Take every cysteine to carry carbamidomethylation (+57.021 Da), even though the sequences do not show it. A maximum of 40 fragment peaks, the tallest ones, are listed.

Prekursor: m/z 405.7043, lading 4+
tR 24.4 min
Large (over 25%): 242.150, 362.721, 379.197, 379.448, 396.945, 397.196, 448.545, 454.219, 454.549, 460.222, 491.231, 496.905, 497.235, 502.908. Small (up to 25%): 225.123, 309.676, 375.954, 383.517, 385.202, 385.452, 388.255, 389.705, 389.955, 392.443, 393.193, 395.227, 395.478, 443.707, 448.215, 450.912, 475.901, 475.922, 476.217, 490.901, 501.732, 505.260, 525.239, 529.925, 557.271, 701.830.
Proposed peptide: LQQHNM[+15.9949]PHTELGAK (40%)
Observed mass: 1618.788 Da
Peak labels:
225.123	b2-NH3
242.150	b2
309.676	y6++
388.255	y4
389.705	p-CH4SO++++
389.955	p-CH4SO++++ iso1
460.222	y12+++
501.732	b8++
502.908	y13+++
557.271	y10++
701.830	b12++

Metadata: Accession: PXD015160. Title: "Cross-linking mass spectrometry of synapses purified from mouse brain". Source species: Mus musculus. Recorded for this sample: material: hippocampal synaptosomes; treatment: DSSO cross-linking. enzyme=trypsin. Spectra from LTQ Orbitrap, fragmentation method CID.